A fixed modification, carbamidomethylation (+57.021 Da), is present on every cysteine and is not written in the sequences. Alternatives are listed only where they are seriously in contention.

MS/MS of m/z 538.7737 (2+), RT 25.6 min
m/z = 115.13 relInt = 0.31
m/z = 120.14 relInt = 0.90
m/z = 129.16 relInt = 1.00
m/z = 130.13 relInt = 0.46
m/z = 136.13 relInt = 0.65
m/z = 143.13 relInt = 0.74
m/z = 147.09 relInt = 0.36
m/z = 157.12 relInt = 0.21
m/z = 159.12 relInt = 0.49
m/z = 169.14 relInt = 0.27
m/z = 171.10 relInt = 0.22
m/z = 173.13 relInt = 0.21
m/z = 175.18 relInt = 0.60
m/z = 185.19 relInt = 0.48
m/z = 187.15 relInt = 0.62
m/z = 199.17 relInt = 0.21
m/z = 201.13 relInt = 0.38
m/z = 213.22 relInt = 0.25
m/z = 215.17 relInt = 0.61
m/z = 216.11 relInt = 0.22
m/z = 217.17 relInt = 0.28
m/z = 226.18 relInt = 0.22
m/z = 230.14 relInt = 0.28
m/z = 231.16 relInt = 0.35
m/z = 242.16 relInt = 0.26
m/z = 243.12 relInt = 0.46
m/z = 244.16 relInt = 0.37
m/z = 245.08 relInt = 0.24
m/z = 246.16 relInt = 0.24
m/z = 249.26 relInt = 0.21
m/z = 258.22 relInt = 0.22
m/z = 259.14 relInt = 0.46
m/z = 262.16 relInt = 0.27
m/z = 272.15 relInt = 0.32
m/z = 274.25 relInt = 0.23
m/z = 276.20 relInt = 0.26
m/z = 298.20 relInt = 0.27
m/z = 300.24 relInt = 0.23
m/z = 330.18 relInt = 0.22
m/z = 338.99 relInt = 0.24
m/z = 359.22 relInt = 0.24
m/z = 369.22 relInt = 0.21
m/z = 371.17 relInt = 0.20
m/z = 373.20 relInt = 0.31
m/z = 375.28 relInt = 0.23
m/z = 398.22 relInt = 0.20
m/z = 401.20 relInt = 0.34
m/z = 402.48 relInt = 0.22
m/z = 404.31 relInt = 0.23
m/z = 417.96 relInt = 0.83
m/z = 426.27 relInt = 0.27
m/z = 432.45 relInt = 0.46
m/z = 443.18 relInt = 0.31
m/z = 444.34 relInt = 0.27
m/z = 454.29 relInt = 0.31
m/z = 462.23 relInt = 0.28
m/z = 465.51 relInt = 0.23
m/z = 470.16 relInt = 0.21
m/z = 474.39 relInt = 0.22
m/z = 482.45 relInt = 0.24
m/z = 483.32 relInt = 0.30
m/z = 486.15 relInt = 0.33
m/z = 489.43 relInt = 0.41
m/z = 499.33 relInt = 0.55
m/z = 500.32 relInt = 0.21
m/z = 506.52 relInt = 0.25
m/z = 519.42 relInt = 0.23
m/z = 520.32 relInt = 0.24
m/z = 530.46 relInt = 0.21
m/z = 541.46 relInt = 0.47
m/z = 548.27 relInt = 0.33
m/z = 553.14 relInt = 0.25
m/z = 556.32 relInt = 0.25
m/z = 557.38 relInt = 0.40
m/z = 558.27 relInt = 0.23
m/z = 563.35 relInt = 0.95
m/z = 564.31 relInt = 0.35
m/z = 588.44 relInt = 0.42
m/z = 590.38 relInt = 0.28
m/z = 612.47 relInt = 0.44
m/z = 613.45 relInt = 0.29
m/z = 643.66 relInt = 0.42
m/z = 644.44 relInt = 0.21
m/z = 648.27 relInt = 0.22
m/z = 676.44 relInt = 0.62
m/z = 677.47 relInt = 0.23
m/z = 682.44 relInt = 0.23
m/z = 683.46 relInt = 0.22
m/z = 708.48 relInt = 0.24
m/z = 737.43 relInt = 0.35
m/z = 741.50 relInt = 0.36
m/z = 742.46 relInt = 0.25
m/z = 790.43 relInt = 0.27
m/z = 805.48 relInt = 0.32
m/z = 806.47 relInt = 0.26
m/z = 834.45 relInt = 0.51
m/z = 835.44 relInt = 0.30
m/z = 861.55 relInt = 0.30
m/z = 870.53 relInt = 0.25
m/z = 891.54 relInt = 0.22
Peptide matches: {"AAEEIGM[Oxidation]LAR": "fairly confident"}
Modifications: oxidation on M7; Chemical formula: C44H77N13O16S; Share of listed intensity explained: 16%; Bond coverage: 7 of 9; From protein: C-1-tetrahydrofolate synthase, cytoplasmic (A0A913XLH5); Location: 61-70; Observed mass: 1075.533 Da; Order not fixed by the main ion series: L8-A9
Peak labels:
175.18: y1 +R
359.22: y3 +LA
506.52: y4 +M[Oxidation]
563.35: y5 +G
676.44: y6 +I
805.48: y7 +E
143.13: b2 +AA
272.15: b3 +E
401.20: b4 +E
157.12: y1-H2O
115.13: a2
564.31: y5+i
677.47: y6+i

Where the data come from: The specimen is from Exaiptasia diaphana. Experimental condition: material: host tissue fraction (symbionts removed). For digestion, trypsin was used. Mass spectrometer: Orbitrap Fusion Lumos. Fragmentation method: HCD. Low-resolution MS/MS; allow 0.5 m/z on fragment masses.